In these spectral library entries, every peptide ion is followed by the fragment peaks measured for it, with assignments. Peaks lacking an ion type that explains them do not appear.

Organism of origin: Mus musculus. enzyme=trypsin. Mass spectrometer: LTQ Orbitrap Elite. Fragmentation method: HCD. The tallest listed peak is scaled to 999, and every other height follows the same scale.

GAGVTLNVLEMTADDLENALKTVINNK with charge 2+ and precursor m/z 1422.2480
129.1021 (367) = y1-18
285.1565 (211) = b4
368.1937 (232) = b5-18
375.1988 (501) = y3
386.2007 (225) = b5
481.2729 (361) = b6-18
488.2831 (578) = y4
595.3181 (296) = b7-18
596.3031 (364) = b7-17
688.3950 (320) = y6
694.3864 (245) = b8-18
695.3714 (520) = b8-17
712.3956 (587) = b8
816.4921 (531) = y7
954.5297 (275) = b10
1114.6567 (247) = y10
1280.1746 (208) = y23^2
1356.7793 (294) = y12
1413.7332 (415) = precursor-17^2
1414.2349 (999) = precursor-17^2 13C
1471.8076 (491) = y13
1586.8197 (254) = y14
1758.9242 (353) = y16
Probability: 0.99